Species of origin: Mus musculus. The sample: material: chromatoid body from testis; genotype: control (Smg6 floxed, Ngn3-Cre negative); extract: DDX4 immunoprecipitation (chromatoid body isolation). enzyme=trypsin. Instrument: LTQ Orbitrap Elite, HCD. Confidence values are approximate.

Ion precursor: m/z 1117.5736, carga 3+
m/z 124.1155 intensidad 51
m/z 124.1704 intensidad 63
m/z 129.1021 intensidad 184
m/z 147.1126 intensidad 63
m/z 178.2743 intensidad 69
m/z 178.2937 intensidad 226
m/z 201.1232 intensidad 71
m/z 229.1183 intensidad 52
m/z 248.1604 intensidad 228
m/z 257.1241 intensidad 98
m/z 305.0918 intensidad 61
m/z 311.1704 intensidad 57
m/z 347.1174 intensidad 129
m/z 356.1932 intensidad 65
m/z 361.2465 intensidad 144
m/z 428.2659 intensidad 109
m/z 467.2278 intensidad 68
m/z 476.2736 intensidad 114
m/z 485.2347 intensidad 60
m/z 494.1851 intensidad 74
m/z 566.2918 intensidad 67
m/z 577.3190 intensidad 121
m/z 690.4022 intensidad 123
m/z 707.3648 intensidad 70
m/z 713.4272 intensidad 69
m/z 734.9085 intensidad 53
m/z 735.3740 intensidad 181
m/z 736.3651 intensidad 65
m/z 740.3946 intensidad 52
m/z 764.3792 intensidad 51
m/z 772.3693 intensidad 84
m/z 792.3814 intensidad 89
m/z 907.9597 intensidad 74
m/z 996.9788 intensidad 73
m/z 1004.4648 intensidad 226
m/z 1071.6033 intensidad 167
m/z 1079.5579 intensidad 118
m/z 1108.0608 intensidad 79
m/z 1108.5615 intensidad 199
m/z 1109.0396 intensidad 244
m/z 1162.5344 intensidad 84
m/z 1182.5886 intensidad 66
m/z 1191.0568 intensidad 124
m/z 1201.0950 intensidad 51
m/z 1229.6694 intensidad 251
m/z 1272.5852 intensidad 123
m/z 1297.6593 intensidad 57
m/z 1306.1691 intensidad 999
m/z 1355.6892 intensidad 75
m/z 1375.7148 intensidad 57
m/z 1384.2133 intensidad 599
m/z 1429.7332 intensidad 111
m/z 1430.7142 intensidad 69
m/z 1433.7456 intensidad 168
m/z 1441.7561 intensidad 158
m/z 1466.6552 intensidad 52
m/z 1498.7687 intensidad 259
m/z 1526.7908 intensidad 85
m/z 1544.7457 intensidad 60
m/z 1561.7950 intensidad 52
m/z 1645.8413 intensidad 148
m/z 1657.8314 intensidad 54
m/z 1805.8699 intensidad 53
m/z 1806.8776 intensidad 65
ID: EVAGQVGVPLQDLMVRNDSPC(cam)GTTIGPILASR
Est. probability: 0.90
PTMs: carbamidomethylation on C21
Error: -4.0 ppm
Matched intensity: 40%
Backbone bonds with an ion: 11 of 31
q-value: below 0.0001
Measured neutral mass: 3349.699 Da
Order not shown by the fragments: E1-V2, A3-Q5, P9-L10, Q11-D12, L13-V15, R16-N17, S19-I25, G26-R32
Marked peaks: y24^2 1306.1691, y26^2 1384.2133, y27^2 1433.7456, y20^2 1079.5579, y14 1429.7332, y4-H2O 428.2659, internal AGQ 257.1241, y25^2 1355.6892, y17^2 907.9597, a2 201.1232, y7 713.4272, b5-H2O 467.2278, b6-H2O 566.2918, internal VAGQ 356.1932, b5 485.2347, y15 1544.7457, y26-NH3^2 1375.7148, y24-NH3^2 1297.6593, b8 740.3946, y30^2 1561.7950, b2 229.1183, y22^2 1201.0950, y15-NH3^2 764.3792
Likely interfering peptide: KIWC(cam)FGPDGTGPNILTDITK (2+, m/z 1117.07): y1 147.1126, y2 248.1604, y3 361.2465, y4 476.2736, y5 577.3190, y6 690.4022, b6 792.3814, b8 1004.4648, y10 1071.6033, b10 1162.5344, y12 1229.6694, y14 1441.7561, y15 1498.7687, y16 1645.8413, y17 1805.8699